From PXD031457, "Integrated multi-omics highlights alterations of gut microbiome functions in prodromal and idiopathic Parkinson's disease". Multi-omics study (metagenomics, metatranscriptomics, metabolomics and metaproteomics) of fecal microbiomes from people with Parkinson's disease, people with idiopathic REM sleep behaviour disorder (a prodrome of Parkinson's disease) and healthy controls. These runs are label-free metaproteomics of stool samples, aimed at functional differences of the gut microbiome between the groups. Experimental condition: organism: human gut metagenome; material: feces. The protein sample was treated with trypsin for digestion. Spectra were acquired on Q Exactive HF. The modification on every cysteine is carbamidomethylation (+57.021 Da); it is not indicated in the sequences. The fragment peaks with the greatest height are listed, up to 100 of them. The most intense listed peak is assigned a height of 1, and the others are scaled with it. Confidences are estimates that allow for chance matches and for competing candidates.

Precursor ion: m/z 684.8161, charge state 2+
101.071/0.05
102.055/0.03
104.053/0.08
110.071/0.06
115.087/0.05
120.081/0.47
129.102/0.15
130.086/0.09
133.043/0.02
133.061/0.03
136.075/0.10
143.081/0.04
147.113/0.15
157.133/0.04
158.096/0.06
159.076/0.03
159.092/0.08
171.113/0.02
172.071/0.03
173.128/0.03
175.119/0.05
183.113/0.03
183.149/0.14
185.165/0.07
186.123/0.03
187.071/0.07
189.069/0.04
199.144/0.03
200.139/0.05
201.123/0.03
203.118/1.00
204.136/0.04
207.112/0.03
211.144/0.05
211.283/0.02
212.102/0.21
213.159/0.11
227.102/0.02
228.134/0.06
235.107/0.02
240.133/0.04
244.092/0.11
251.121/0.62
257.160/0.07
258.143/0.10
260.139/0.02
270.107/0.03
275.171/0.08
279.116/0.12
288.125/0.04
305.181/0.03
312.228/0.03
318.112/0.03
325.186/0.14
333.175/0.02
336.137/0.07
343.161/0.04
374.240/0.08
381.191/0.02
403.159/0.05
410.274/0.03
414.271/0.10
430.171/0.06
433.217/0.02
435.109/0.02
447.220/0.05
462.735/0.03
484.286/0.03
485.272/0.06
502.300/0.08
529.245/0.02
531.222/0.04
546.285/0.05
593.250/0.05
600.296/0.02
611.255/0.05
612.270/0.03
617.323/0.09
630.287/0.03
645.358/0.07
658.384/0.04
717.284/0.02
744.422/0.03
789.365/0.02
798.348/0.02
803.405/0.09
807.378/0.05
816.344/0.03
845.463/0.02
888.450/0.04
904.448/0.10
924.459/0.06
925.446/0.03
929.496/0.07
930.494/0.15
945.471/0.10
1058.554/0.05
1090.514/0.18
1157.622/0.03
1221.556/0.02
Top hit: FMGETWDQVQK
How sure: 0.99
Explained intensity: 42%
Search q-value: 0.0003
Precursor neutral mass: 1367.618 Da
Order taken from the database: none
Matched peaks: y1 +K 147.113 | y2 +Q 275.171 | y3 +V 374.240 | y4 +Q 502.300 | y5 +D 617.323 | y6 +W 803.405 | y7 +T 904.448 | y9 +GE 1090.514 | y10 +M 1221.556 | b2 +FM 279.116 | b3 +G 336.137 | y1-H2O 129.102 | y1-NH3 130.086 | y2-H2O 257.160 | y2-NH3 258.143 | y4-H2O 484.286 | y4-NH3 485.272 | y5-NH3 600.296 | a2 251.121 | internal-MGE 318.112 | internal-DQV 343.161 | internal-TWD 403.159 | internal-WDQ 430.171 | internal-TWDQ 531.222 | Q immonium 101.071 | E immonium 102.055 | M immonium 104.053 | F immonium 120.081 | W immonium 159.092
Probably co-isolated: VLVLGGGTVGEAAAR [z=2] - y1 175.119 | b2 213.159 | b3 312.228 | y10 888.450 | y11 945.471 | y12 1058.554 | y13 1157.622